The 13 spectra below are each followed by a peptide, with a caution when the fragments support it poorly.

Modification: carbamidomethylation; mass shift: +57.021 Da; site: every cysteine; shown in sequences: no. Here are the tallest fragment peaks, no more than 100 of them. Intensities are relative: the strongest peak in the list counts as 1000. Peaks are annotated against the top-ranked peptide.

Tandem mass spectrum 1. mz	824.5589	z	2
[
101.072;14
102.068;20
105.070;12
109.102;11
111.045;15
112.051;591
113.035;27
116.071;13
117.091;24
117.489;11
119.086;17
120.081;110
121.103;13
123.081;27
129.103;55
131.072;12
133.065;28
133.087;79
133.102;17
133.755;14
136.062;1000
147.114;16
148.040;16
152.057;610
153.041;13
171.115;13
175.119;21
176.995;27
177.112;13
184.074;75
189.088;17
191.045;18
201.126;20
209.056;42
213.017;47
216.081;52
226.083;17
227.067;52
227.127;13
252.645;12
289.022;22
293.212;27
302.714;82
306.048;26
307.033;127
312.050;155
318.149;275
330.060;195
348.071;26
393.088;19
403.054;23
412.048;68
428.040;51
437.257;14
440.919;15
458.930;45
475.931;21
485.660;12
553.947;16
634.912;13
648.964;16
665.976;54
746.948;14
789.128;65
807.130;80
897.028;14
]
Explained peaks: -
Best hit: unknown

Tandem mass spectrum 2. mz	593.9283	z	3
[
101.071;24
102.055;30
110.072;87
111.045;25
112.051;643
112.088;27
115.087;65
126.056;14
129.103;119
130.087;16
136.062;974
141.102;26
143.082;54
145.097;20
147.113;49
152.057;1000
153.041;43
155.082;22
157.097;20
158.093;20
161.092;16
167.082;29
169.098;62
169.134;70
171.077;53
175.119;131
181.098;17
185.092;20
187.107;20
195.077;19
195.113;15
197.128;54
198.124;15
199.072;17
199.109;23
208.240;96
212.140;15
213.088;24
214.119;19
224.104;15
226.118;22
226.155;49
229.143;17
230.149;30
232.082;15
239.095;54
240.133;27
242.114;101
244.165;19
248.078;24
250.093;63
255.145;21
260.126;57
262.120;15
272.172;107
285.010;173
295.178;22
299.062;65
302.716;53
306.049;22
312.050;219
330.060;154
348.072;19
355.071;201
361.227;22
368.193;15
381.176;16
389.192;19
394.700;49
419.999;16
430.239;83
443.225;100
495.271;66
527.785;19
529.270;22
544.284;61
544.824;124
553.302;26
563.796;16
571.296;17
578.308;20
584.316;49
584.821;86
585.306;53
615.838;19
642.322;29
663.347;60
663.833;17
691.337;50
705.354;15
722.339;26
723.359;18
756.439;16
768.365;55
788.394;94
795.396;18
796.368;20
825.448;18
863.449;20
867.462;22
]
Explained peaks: -
Best hit: no peptide assigned

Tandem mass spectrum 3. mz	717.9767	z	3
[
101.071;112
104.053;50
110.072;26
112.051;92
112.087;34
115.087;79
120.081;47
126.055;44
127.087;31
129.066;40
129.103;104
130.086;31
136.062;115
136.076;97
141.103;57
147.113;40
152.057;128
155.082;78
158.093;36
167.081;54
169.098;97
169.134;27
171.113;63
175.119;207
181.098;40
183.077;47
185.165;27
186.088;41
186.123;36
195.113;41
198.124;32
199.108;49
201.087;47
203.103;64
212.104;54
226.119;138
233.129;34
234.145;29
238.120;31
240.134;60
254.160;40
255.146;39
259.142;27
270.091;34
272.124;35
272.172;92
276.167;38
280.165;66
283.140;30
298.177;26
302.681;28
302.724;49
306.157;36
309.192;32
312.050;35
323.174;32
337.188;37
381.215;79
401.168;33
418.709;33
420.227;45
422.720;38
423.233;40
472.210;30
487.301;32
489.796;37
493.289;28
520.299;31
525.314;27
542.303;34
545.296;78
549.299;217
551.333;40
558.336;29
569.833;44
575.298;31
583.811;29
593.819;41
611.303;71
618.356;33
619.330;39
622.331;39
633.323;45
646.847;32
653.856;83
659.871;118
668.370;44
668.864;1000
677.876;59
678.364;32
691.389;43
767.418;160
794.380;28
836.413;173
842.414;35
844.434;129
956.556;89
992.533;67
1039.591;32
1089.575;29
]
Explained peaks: -
Best hit: no peptide assigned

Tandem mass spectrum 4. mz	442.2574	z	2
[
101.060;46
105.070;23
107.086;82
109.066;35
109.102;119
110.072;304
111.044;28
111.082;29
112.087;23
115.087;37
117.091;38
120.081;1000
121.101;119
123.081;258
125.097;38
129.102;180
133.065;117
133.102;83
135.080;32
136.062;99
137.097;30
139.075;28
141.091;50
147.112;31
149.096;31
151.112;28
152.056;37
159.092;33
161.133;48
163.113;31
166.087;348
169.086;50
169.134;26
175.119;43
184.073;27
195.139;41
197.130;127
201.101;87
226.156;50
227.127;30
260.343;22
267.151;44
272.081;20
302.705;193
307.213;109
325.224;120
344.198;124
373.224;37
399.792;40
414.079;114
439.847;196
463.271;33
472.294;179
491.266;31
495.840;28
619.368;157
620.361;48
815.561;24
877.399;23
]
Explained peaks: -
Best hit: no reliable match

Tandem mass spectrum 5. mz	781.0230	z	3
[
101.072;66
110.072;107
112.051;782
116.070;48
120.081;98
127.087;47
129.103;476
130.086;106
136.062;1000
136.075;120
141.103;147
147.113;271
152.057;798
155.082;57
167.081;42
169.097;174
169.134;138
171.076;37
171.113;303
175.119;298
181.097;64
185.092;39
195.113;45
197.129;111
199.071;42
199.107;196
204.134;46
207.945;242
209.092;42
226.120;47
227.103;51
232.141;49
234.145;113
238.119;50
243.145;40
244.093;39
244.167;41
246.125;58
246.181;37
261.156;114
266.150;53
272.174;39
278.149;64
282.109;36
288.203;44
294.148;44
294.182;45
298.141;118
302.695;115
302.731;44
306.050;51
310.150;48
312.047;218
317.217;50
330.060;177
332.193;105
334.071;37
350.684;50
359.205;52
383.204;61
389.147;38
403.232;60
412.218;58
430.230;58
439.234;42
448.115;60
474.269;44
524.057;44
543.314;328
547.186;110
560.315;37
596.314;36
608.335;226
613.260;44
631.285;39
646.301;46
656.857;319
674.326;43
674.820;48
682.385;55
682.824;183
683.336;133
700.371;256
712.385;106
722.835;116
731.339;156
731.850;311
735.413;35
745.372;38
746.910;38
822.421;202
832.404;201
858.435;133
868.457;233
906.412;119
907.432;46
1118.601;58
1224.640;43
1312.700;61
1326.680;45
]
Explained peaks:
175.119  y1 +R
272.174  y2 +P
359.205  y3 +S
700.371  y6 +PML
199.107  b2 +TP
181.097  b2-H2O
278.149  b3-H2O
171.113  a2
110.072  imm H
Best hit: TPPLRPHHHHS[Phospho]PS[Phospho]PMLSPR (25%); else T[Phospho]PPLRPHHHHS[Phospho]PSPMLSPR (5%); else something unlisted (70%)

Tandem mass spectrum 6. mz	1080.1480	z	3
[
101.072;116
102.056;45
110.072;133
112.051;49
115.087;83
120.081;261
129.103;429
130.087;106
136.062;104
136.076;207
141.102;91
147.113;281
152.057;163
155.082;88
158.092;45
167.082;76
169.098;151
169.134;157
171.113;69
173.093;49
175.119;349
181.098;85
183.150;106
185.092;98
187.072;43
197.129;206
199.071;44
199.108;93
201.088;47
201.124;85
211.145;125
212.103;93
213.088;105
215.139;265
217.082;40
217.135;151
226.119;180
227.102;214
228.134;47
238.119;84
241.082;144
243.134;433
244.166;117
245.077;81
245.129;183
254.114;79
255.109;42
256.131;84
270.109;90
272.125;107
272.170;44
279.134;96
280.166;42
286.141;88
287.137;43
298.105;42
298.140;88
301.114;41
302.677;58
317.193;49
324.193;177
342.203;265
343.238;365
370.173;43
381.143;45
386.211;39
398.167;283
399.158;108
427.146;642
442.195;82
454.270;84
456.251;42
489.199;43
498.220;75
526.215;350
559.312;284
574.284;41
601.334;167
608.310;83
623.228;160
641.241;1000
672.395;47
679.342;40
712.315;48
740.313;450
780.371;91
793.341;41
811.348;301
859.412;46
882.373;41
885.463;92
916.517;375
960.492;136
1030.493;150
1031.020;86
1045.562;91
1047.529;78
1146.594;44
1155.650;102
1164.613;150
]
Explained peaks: -
Best hit: none found

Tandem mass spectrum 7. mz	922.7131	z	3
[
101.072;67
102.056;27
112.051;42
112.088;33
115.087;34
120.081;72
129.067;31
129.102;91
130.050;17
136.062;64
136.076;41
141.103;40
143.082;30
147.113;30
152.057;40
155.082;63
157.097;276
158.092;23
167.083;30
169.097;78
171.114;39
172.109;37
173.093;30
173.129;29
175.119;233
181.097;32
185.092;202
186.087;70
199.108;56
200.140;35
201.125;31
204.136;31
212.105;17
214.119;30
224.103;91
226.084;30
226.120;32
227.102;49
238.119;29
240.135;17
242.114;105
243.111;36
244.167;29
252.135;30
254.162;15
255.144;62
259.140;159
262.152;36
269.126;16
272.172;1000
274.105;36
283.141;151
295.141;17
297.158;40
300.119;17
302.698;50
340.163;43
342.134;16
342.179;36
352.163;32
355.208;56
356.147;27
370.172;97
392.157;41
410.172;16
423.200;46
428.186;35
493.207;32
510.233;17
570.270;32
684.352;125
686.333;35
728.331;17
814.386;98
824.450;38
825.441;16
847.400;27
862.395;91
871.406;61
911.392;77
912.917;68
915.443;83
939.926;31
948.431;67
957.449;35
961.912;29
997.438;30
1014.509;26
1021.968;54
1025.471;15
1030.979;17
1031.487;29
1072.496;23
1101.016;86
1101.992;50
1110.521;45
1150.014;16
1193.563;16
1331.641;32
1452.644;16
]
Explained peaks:
175.119  y1 +R
272.172  y2 +P
185.092  b2 +SP
242.114  b3 +G
370.172  b4 +Q
847.400  b9
158.092  y1-NH3
254.162  y2-H2O
255.144  y2-NH3
355.208  y3-H3PO4
911.392  y15-H3PO4++
961.912  y16-H3PO4++
167.083  b2-H2O
224.103  b3-H2O
352.163  b4-H2O
410.172  b5-NH3
510.233  b6-H2O
728.331  b8-H2O
157.097  a2
214.119  a3
342.179  a4
155.082  internal PG
171.114  internal TP-CO
173.093  internal AT
181.097  internal TP-H2O
186.087  internal GQ
199.108  internal TP
227.102  internal PE
243.111  internal GQG
283.141  internal PGQ
340.163  internal PGQG
356.147  internal PEE
101.072  imm Q
102.056  imm E
112.088  imm R-NH3
120.081  imm F
Best hit: SPGQGTFATPEEIEQSRS[Phospho]GCNT[Phospho]PR (35%); else SPGQGTFATPEEIEQS[Phospho]RSGCNT[Phospho]PR (30%); else SPGQGTFAT[Phospho]PEEIEQSRSGCNT[Phospho]PR (20%); else something unlisted (15%)

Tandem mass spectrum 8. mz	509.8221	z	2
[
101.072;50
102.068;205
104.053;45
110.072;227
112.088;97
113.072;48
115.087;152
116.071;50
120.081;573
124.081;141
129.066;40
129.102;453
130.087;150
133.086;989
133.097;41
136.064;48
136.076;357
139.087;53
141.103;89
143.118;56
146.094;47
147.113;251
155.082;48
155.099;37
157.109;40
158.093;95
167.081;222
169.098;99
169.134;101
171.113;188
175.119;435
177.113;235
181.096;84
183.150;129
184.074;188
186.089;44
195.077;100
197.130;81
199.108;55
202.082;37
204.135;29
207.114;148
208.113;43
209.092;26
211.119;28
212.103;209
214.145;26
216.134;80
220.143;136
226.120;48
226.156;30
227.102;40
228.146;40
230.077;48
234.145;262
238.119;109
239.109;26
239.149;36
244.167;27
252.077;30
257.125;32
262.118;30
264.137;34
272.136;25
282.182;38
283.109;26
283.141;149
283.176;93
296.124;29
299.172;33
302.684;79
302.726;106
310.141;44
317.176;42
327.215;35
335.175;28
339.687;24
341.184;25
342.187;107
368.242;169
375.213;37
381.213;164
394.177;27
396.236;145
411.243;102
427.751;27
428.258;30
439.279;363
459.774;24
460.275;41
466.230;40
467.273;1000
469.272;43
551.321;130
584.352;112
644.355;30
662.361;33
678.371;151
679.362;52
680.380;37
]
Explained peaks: -
Best hit: no confident match

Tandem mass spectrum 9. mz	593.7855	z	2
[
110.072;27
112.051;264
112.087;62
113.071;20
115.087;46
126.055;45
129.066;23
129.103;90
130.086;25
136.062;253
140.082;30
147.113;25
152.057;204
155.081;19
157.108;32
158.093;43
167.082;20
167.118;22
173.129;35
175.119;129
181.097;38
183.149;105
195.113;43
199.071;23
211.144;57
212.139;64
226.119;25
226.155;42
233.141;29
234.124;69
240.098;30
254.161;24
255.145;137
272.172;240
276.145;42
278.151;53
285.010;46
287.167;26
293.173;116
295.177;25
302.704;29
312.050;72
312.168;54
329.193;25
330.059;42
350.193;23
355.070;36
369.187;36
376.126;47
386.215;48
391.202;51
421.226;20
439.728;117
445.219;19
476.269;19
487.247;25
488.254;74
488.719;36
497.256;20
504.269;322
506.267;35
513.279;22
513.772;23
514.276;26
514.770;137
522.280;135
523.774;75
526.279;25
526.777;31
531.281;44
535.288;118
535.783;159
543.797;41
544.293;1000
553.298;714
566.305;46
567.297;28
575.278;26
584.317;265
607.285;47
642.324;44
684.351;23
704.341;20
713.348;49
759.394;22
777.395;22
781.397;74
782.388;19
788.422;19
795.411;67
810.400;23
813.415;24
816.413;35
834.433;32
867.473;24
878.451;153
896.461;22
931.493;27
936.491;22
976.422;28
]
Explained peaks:
175.119  y1 +R
272.172  y2 +P
976.422  y8
488.719  y8++
211.144  b2 +LP
157.108  y1-H2O
158.093  y1-NH3
254.161  y2-H2O
255.145  y2-NH3
781.397  y7-H3PO4
391.202  y7-H3PO4++
878.451  y8-H3PO4
439.728  y8-H3PO4++
488.254  y9-H3PO4++
183.149  a2
112.087  imm R-NH3
Best hit: LPPPQSQS[Phospho]PR (65%); else LPPPQS[Phospho]QSPR (25%)
Protein's organism: Neurospora crassa

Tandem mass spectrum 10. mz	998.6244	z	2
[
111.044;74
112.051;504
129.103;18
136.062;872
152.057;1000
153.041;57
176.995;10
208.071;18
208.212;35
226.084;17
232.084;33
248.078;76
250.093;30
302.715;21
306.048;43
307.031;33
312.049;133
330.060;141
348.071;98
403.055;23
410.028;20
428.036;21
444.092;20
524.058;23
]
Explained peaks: -
Best hit: no reliable match

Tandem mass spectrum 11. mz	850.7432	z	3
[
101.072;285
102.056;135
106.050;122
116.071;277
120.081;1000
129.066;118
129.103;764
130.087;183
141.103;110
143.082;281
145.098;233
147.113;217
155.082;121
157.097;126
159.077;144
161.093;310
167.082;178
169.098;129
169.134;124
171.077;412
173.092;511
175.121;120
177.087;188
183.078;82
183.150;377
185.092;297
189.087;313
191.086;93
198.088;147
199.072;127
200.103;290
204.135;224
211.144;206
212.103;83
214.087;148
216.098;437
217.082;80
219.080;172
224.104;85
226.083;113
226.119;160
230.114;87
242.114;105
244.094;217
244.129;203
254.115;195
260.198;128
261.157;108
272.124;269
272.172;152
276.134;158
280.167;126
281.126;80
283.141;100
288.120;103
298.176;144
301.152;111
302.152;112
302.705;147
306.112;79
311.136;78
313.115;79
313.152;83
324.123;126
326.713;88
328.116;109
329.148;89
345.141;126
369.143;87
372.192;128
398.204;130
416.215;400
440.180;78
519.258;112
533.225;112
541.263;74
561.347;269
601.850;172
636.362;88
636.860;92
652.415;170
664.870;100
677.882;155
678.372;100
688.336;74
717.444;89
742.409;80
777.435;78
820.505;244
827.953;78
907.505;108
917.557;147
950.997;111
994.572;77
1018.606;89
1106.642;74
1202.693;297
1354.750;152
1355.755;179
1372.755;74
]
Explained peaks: -
Best hit: not identified

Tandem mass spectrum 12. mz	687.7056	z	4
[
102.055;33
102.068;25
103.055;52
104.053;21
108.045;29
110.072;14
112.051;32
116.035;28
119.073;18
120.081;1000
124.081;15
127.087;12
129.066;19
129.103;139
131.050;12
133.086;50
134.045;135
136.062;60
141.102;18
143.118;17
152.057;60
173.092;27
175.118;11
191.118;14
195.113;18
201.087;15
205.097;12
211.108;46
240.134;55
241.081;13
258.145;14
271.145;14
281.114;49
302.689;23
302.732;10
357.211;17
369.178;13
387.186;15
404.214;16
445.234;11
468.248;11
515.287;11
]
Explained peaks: -
Best hit: no peptide assigned

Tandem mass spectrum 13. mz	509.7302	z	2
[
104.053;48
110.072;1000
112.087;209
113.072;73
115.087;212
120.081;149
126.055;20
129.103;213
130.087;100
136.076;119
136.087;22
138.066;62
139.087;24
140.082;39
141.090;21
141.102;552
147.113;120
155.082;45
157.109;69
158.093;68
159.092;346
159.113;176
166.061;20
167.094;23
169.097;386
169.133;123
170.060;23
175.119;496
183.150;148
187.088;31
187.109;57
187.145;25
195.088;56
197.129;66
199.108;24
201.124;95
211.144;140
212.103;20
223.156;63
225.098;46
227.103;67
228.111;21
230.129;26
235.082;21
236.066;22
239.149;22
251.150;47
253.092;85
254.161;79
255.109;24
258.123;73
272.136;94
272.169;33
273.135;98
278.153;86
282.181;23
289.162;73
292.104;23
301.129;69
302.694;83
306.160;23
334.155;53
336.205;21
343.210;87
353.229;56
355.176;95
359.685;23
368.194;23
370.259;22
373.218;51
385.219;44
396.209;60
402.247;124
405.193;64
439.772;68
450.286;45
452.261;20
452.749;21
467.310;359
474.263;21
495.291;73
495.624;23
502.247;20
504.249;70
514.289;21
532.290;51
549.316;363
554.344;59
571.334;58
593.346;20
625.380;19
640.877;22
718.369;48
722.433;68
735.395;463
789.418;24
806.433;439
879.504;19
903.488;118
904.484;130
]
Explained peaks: -
Best hit: not identified

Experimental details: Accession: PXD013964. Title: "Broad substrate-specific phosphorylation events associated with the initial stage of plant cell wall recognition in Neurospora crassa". The sample is from Neurospora crassa. The sample was digested using trypsin. Measurements were performed with Q Exactive as the instrument.